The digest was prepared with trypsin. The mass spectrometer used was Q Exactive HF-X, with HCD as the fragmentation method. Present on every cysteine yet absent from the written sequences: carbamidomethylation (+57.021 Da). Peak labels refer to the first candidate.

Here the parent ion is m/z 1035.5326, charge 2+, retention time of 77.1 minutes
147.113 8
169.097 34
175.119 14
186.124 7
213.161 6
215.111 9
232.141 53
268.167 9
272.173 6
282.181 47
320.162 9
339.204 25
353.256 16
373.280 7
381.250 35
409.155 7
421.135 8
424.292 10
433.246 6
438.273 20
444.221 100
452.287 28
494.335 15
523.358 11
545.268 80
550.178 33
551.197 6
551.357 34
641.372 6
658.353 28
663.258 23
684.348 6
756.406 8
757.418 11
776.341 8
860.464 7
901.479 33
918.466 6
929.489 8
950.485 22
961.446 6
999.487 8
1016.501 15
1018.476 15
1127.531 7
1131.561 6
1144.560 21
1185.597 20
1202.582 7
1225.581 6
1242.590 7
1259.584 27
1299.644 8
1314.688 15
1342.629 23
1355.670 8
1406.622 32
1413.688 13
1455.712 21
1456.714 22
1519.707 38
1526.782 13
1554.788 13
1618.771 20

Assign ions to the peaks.
y4	444.221
y5	545.268
y2	232.141
int. IPA	282.181
y14	1519.707
int. PALV	381.250
int. PA	169.097
b6	551.357
y9	901.479
y13	1406.622
y6	658.353
b5	452.287
y12	1259.584
b4	339.204
y13-CH4SO	1342.629
y18++	950.485
y14-CH4SO isotope	1456.714
y11	1144.560
y14-CH4SO	1455.712
y15	1618.771
int. PALVI	494.335
y10	1016.501
y1	175.119
y7	757.418
a6	523.358
a5	424.292
b3	268.167
y2-NH3	215.111
y11-NH3	1127.531
int. PALVIM[+15.9949]	641.372
int. LV	213.161

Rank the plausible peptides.
GIPALVIM[+15.9949]DQDGSVITPDGR
Chance of being right: 99%
Runners-up: none close

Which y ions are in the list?
y1, y2, y4, y5, y6, y7, y9, y10, y11, y12, y13, y14, y15 and y18.

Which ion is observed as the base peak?
The ion y4 gives the peak at m/z 444.221; it corresponds to the last 4 residues (PDGR), charge 1+.

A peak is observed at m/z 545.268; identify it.
m/z 545.268 is assigned as y5, that is, the last 5 residues (TPDGR), charge 1+.

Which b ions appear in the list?
b3, b4, b5 and b6.